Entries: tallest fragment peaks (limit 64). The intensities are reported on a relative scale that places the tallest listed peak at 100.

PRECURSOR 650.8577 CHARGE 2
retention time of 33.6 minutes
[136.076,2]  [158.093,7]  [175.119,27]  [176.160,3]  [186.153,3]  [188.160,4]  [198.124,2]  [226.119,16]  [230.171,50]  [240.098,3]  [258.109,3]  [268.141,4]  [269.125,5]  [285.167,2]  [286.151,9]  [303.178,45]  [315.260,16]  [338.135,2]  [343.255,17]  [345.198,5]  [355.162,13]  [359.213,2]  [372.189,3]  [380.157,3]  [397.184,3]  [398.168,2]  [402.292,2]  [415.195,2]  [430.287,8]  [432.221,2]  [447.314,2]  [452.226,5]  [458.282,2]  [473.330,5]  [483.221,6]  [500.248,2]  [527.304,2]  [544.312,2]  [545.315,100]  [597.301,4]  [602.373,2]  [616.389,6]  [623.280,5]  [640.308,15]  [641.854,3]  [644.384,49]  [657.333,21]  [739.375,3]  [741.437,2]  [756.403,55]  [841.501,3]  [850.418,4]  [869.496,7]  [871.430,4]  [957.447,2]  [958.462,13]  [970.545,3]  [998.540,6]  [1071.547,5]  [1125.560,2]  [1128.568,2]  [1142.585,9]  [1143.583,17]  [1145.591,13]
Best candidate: (tmt)-LSDVPQEQR
ID confidence: 99%
Explained intensity: 81% | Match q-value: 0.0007 | Protein: Innexin inx1 (ogre, P27716) | Position in protein: 216-224 | Organism: Drosophila melanogaster | Measured neutral mass: 1299.701 Da
What each peak is: b3 (545.315), y6 (756.403), cleaved tag (230.171), b4 (644.384), y2 (303.178), y1 (175.119), y5 (657.333), b1 (343.255), int(PQ) (226.119), a1 (315.260), y5-NH3 (640.308), y8 (958.462), int(PQE) (355.162), y2-NH3 (286.151), b2 (430.287), b6 (869.496), y1-NH3 (158.093), b7 (998.540), int(PQEQ) (483.221), a4 (616.389), y7 (871.430), int(QE-H2O) (240.098), y6-NH3 (739.375), p-H2O 2+ (641.854), int(QE) (258.109), a6 (841.501), a7 (970.545), y3 (432.221), y2-H2O (285.167), b3-H2O (527.304), int(PQ-CO) (198.124), b5 (741.437), y3-NH3 (415.195), a2 (402.292)

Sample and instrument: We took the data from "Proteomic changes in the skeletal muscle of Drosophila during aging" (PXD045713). Sample from Drosophila melanogaster. Recorded for this sample: run type: fraction series; strain: w1118; material: thorax (skeletal muscle), male; mixed conditions: age 1 week and 8 weeks; fraction: 7. The protease used was trypsin. MS instrument: Orbitrap Fusion | fragmentation: HCD.